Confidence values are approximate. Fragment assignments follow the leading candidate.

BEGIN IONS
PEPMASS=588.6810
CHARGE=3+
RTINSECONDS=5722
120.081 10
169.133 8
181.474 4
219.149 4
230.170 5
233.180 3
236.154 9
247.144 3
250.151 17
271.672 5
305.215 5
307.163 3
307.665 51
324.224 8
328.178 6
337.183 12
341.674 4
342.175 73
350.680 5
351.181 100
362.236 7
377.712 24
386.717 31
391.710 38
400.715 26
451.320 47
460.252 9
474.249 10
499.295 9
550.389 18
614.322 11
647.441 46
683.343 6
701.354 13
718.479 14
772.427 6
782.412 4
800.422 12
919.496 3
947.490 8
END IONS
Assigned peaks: 451.320 y1, 550.389 y2, 647.441 y3, 324.224 y3++, 718.479 y4, 362.236 b1, 499.295 b2, 250.151 b2++, 614.322 b3, 307.665 b3++, 701.354 b4, 351.181 b4++, 800.422 b5, 400.715 b5++, 947.490 b6, 474.249 b6++, 683.343 b4-H2O, 342.175 b4-H2O++, 782.412 b5-H2O, 391.710 b5-H2O++, 772.427 a5, 919.496 a6, 219.149 int. VF-CO, 247.144 int. VF, 120.081 imm F, 305.215 intact tag
Ranked matches:
1. [TMTpro]-GHDSVFVAPVK[TMTpro] (prob. 0.99)
Calculated mass: 1763.0227 Da; Mass error: -0.9 ppm; Matched intensity: 81%; Source protein: Microtubule-associated protein 6 (Map6, Q7TSJ2); Organism: Mus musculus; Order not fixed by the main ion series: none

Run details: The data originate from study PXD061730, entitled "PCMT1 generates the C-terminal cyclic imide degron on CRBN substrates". Organisms in this study: Homo sapiens and Mus musculus. Sample conditions: run type: fraction series; material: hippocampus; tmt channels: wild type and Crbn knockout mice (4 each); fraction: 14. Protein digestion was performed with trypsin. The mass spectrometer used was Orbitrap Eclipse, with HCD as the fragmentation method.